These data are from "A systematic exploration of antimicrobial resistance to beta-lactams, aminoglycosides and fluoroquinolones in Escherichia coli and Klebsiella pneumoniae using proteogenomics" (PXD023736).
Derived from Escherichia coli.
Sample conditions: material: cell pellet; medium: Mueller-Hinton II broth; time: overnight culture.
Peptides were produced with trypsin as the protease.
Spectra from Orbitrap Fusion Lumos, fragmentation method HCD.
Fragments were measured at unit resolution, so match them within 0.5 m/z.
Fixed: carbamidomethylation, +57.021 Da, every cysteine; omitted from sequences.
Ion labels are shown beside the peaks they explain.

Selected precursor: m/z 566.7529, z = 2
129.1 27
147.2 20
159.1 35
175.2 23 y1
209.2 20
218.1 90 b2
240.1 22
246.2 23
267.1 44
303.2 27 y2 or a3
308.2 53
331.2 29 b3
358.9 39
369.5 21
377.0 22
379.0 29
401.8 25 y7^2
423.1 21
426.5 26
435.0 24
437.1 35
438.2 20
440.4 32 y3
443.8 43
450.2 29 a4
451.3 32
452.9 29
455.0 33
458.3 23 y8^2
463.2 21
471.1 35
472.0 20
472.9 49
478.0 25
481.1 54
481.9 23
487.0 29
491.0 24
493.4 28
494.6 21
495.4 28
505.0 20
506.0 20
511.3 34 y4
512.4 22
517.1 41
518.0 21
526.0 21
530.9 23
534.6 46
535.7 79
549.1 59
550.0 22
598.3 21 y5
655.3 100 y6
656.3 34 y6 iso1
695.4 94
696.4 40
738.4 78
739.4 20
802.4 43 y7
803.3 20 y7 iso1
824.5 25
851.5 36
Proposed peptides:
1. GCIM(ox)GSAHQR 99%
Mods: oxidation on M4; Molecular formula: C43H73N17O15S2; Calculated monoisotopic mass: 1131.4913 Da; Intensity explained: 24%; Protein: Pyridoxal phosphate phosphatase YigL (yigL, Q8X8L6); Protein positions: 228-237; Observed mass: 1131.491 Da; Residues the ladder does not order: G1-C2, H8-Q9